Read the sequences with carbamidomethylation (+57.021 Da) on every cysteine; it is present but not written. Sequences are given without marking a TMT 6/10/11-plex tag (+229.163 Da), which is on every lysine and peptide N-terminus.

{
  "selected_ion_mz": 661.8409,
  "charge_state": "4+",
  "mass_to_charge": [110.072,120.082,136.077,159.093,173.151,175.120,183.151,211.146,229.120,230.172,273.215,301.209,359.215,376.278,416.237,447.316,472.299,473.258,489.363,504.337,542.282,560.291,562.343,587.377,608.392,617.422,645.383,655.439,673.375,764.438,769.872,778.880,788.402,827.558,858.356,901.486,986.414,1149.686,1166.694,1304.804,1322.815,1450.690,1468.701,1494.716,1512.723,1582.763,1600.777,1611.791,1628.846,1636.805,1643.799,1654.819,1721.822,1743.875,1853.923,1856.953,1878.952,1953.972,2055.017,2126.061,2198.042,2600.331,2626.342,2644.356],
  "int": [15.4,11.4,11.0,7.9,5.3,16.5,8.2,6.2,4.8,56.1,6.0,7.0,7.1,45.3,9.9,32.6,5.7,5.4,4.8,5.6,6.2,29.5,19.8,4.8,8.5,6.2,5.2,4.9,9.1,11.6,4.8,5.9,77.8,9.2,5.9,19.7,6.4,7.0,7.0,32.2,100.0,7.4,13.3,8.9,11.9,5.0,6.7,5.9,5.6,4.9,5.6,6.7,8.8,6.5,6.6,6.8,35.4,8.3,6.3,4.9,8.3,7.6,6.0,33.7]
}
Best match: not identified
Observed mass: 2643.334 Da

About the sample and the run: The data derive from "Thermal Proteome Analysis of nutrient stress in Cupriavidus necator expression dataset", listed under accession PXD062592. Sample: Cupriavidus necator H16. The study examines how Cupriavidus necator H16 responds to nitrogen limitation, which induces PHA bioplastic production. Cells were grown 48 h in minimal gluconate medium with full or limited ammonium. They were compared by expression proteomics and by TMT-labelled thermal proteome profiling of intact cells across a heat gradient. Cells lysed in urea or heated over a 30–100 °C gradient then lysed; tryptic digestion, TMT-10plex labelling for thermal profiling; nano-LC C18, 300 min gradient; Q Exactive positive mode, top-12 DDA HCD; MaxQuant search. The sample: strain: H16; material: cells. The proteins underwent trypsin digestion. Mass spectrometer used: Q Exactive. Where isotope peaks gave a fragment's charge, it was converted to its singly charged m/z.